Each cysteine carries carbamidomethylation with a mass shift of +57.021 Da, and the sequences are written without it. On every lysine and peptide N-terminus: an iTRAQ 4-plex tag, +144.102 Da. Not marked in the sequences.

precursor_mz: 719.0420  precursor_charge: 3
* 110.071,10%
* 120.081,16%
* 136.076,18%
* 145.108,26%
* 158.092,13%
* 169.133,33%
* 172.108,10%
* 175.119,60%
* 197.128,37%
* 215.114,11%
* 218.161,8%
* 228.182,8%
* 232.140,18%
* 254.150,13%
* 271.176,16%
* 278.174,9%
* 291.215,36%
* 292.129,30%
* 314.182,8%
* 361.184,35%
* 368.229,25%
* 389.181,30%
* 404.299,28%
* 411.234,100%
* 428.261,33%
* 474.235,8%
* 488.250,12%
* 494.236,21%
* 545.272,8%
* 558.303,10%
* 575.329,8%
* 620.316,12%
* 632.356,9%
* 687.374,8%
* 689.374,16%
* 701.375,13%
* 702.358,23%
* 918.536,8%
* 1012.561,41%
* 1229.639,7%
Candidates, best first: {"SFDVNKPGCEVDDLK": "90%"}
Elemental formula: C85[13C]9H151N22[15N]3O30S
Error: +2.3 ppm
Matched intensity: 19%
Neutral mass: 2154.104 Da
Labelled peaks:
m/z 291.215: y1
m/z 404.299: y2
m/z 145.108: intact tag
m/z 494.236: b3
m/z 232.140: b1
m/z 120.081: imm. F
m/z 558.303: b8-H2O^2

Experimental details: The analysed material came from Mus musculus. Sample conditions: material: sperm; itraq mix: Cmtm4 knockout and wild type. Digestion was done with trypsin. The experiment used Q Exactive as its mass spectrometer.